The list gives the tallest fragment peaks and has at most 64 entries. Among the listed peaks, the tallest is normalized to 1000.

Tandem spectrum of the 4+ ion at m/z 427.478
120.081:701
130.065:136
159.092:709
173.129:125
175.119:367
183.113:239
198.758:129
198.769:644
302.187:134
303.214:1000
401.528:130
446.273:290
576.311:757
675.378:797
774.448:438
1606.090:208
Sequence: LNGDWFSIVVASDKR
ID confidence: highly likely
Modifications: none
Chemical formula: C77H119N21O23
Intensity explained: 70%
Precursor neutral mass: 1705.883 Da
Order taken from the database: L1-I8, A11-D13
Assigned peaks: {"120.081": "immonium F", "159.092": "immonium W", "175.119": "y1+", "303.214": "y2+", "576.311": "y5+", "675.378": "y6+", "774.448": "y7+"}

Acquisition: Species sampled: Rattus norvegicus. Experimental condition: method: nanoLC-MS/MS, data-dependent acquisition, label-free. Protease: trypsin.